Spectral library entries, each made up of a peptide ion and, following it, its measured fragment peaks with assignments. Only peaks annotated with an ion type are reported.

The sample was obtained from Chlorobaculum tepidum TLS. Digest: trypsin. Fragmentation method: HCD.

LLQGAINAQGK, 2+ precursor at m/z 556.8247
{186.087, 145} <int(QG)>
{199.180, 995} <a2>
{204.134, 228} <y2>
{227.175, 260} <b2>
{242.150, 153} <int(LQ)>
{257.124, 107} <int(QGA)>
{299.171, 99} <int(LQG)>
{314.146, 114} <int(NAQ)>
{314.183, 65} <y3-H2O>
{315.167, 127} <y3-NH3>
{332.193, 206} <y3>
{355.234, 80} <b3>
{370.208, 70} <int(LQGA)>
{403.230, 259} <y4>
{427.230, 65} <int(INAQ)>
{500.246, 96} <y5-NH3>
{517.273, 670} <y5>
{630.357, 306} <y6>
{701.393, 180} <y7>
{741.387, 58} <y8-NH3>
{758.414, 999} <y8>
{869.446, 596} <y9-NH3>
{886.472, 371} <y9>
{999.553, 63} <y10>
Conf.: very high

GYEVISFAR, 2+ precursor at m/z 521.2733
{183.113, 51} <int(IS-H2O)>
{193.097, 999} <a2>
{201.124, 84} <int(IS)>
{213.159, 34} <int(VI)>
{221.092, 461} <b2>
{229.118, 61} <int(EV)>
{229.130, 40} <y2-NH3>
{235.108, 37} <int(SF)>
{246.157, 42} <y2>
{350.136, 212} <b3>
{376.198, 46} <y3-NH3>
{393.226, 125} <y3>
{463.232, 56} <y4-NH3>
{480.258, 414} <y4>
{593.343, 570} <y5>
{692.412, 395} <y6>
{803.445, 39} <y7-H2O>
{821.455, 338} <y7>
Conf.: very high

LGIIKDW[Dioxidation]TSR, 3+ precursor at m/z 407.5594
{242.186, 71} <int(IK)>
{262.151, 61} <y2>
{363.199, 70} <y3>
{404.186, 140} <y6-NH3 2+>
{412.699, 353} <y6 2+>
{469.240, 147} <y7 2+>
{554.293, 132} <y9 2+>
{564.241, 242} <y4-NH3>
{581.267, 287} <y4>
{696.294, 999} <y5>
{824.389, 903} <y6>
{937.473, 322} <y7>
Conf.: high

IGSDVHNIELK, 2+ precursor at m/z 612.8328
{252.109, 141} <int(HN)>
{260.197, 712} <y2>
{371.229, 141} <y3-H2O>
{373.171, 240} <b4>
{389.241, 139} <y3>
{426.751, 159} <y7 2+>
{494.235, 192} <int(HNIE)>
{502.324, 146} <y4>
{527.780, 235} <y9 2+>
{556.291, 999} <y10 2+>
{616.366, 386} <y5>
{723.343, 475} <b7>
{753.426, 782} <y6>
{852.487, 241} <y7>
{947.461, 158} <b9-H2O>
{965.470, 589} <b9>
{967.527, 201} <y8>
{1054.553, 289} <y9>
{1111.573, 521} <y10>
Conf.: very high

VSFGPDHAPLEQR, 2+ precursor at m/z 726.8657
{187.107, 76} <b2>
{303.177, 376} <y2>
{425.730, 97} <y7 2+>
{531.770, 168} <y9 2+>
{560.280, 479} <y10 2+>
{633.814, 256} <y11 2+>
{642.357, 999} <y5>
{677.330, 324} <y12 2+>
{713.394, 534} <y6>
{717.859, 117} <parent-H2O 2+>
{740.335, 81} <b7>
{783.381, 75} <a8>
{811.374, 100} <b8>
{850.452, 472} <y7>
{965.477, 129} <y8>
{1062.531, 280} <y9>
{1119.552, 217} <y10>
Conf.: very high

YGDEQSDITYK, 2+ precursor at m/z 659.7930
{193.097, 371} <a2>
{217.082, 220} <int(DE-CO)>
{221.092, 530} <b2>
{240.098, 193} <int(EQ-H2O)>
{245.077, 323} <int(DE)>
{258.109, 126} <int(EQ)>
{302.099, 168} <int(GDE)>
{310.176, 764} <y2>
{331.125, 167} <int(QSD)>
{336.119, 739} <b3>
{373.135, 118} <int(DEQ)>
{411.224, 999} <y3>
{417.198, 166} <int(SDIT)>
{437.167, 127} <a4>
{465.162, 128} <b4>
{524.308, 448} <y4>
{639.335, 265} <y5>
{726.367, 792} <y6>
{836.416, 139} <y7-H2O>
{837.399, 311} <y7-NH3>
{854.425, 377} <y7>
{965.455, 183} <y8-H2O>
{983.467, 301} <y8>
{1098.494, 286} <y9>
{1155.515, 760} <y10>
Conf.: very high